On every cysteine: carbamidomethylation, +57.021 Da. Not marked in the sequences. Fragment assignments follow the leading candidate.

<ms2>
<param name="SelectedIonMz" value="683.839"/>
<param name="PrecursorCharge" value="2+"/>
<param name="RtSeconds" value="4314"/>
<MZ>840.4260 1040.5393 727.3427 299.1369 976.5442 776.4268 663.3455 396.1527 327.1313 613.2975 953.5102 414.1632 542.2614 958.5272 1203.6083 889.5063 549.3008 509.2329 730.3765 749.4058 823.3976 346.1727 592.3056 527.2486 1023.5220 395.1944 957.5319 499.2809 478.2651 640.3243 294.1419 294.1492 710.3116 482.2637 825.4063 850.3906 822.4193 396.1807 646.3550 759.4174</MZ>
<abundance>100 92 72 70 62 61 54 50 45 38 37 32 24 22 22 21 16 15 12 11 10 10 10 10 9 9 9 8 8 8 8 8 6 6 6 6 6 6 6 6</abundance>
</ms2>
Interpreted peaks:
y2 +M[+15.9949]K	294.1492
y3 +T	395.1944
y4 +F	542.2614
y5 +A	613.2975
y6 +N	727.3427
y7 +I	840.4260
y8 +I	953.5102
y9 +S	1040.5393
y10 +Y	1203.6083
b2 +YY	327.1313
b3 +S	414.1632
b4 +I	527.2486
b5 +I	640.3243
b7 +NA	825.4063
y4-CH4SO	478.2651
y5-CH4SO	549.3008
y6-CH4SO	663.3455
y6-NH3	710.3116
y7-CH4SO	776.4268
y7-H2O	822.4193
y7-NH3	823.3976
y8-CH4SO	889.5063
y9-CH4SO	976.5442
y9-NH3	1023.5220
b3-H2O	396.1527
b4-H2O	509.2329
a2	299.1369
Rank 1: YYSIINAFTM[+15.9949]K
Match probability: 0.99
Close rivals: nothing close
Mods: oxidation on M10 | Formula: C64H95N13O18S | Theoretical neutral mass: 1365.6639 Da | Explained intensity: 88% | Backbone bonds with an ion: 9 of 10 | Protein: Vitellogenin 3, phosvitinless (vtg3, A0A6P6KWK8) | Measured neutral mass: 1365.663 Da | Residues whose order the peaks leave open: M10-K11

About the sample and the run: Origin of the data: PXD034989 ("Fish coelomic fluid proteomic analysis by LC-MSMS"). The digesting enzyme was trypsin. Spectra were acquired on timsTOF Pro.